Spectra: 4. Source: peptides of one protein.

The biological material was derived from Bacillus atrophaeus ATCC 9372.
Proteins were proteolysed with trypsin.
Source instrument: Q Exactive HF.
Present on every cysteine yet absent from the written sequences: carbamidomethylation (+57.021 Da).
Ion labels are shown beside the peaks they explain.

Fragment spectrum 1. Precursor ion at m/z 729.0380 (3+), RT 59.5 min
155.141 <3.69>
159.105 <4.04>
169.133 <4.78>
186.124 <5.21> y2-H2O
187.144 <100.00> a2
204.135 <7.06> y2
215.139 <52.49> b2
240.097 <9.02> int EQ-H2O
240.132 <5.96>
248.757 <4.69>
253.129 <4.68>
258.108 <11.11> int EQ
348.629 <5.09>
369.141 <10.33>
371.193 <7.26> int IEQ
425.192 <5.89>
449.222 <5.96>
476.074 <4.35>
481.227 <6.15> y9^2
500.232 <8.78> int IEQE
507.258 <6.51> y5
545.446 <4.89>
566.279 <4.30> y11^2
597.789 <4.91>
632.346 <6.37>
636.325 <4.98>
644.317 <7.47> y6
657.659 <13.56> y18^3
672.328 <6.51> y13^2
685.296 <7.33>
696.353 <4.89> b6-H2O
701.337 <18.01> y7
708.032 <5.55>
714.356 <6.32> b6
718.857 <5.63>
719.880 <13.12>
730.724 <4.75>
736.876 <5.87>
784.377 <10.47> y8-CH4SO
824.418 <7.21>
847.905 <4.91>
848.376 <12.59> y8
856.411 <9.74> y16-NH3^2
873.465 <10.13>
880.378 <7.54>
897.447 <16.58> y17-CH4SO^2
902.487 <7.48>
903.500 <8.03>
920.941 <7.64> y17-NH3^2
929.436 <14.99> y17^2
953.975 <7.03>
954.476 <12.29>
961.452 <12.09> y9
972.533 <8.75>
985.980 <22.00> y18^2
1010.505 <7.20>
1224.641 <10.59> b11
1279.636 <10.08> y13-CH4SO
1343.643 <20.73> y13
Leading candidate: TIIEQEKPDAVIM[Oxidation]GHTAMGK
P(correct): 0.99

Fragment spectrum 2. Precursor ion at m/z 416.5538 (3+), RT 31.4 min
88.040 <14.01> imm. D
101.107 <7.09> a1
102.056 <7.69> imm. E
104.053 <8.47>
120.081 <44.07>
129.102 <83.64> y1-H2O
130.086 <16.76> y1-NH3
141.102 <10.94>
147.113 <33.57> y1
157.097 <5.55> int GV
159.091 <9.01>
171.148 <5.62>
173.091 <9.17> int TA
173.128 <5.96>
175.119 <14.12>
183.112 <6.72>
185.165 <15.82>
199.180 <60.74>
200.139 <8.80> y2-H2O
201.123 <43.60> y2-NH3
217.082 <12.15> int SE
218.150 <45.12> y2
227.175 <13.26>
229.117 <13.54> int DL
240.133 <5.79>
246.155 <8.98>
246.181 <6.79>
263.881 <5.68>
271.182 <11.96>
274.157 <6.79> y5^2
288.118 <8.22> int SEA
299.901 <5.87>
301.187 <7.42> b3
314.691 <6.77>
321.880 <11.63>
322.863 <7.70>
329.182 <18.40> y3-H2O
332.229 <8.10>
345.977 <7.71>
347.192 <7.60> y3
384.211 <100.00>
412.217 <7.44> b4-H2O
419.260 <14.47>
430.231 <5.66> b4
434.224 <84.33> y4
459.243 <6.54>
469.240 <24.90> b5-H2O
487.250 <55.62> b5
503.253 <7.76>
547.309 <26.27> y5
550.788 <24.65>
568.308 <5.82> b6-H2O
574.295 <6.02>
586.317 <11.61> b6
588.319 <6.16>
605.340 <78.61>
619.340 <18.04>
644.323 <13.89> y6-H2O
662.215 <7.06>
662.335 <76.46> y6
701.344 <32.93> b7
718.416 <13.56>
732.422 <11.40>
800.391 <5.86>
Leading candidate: KTAEGVDLSEAK
P(correct): 0.99

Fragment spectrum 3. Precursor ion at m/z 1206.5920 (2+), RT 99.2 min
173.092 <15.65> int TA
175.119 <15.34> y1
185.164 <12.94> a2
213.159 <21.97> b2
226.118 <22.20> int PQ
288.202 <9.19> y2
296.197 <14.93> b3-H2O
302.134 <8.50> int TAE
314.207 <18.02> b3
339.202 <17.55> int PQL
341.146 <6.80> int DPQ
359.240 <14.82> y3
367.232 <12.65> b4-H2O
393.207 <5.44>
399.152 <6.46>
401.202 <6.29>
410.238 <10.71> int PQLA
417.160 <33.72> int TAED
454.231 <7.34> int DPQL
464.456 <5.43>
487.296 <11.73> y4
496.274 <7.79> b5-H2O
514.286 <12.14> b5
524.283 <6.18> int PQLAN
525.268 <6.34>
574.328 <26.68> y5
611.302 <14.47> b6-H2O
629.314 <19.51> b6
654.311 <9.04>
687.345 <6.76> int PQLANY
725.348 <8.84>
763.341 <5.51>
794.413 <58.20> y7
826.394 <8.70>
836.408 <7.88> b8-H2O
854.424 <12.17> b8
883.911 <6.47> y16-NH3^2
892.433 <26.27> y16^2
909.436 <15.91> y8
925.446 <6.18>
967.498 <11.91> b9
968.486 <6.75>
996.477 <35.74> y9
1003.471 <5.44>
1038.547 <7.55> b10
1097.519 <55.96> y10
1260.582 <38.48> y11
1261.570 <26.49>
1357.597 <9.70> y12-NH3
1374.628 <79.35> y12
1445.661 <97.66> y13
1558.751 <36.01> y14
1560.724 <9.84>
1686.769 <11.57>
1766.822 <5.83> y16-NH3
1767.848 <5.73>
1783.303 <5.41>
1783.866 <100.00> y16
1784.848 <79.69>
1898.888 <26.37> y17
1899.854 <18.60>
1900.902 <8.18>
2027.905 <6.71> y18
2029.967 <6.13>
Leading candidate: VLTAEDPQLANYTSDGYSQALR
P(correct): 0.99

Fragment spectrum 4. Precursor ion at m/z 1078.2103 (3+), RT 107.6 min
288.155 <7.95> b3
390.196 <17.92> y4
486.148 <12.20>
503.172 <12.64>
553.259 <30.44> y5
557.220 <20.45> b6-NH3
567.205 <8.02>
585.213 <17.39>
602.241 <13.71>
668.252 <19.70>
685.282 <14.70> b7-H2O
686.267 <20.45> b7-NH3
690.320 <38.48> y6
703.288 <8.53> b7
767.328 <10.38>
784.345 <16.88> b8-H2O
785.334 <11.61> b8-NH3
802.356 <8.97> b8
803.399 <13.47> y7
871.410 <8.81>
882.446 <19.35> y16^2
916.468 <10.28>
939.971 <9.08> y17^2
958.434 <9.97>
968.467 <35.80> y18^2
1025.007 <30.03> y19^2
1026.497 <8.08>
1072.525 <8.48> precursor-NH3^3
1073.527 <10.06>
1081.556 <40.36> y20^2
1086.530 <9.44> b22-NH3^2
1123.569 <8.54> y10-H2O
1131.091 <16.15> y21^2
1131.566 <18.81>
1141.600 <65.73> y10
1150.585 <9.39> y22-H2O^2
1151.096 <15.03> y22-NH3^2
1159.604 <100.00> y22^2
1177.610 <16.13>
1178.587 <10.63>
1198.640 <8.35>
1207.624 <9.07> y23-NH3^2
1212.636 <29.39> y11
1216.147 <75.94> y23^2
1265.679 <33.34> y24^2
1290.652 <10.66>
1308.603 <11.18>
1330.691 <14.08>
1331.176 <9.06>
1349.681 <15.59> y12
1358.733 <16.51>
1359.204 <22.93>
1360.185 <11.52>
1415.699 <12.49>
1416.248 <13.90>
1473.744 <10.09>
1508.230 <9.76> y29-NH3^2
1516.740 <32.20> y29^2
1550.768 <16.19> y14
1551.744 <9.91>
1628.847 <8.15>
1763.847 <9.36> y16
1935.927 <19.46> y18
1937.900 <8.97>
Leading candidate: TVSDNGEVIGVLIGDNVSNHAPQLIHYGADK
P(correct): 0.99

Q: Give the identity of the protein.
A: Electron transfer flavoprotein subunit alpha (BATR1942_12020, A0ABM5LZP2).

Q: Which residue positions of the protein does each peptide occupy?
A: TVSDNGEVIGVLIGDNVSNHAPQLIHYGADK (29-59), VLTAEDPQLANYTSDGYSQALR (60-81), TIIEQEKPDAVIMGHTAMGK (82-101), KTAEGVDLSEAK (193-204).

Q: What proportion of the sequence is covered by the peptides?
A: They cover 85 of 325 residues (26%).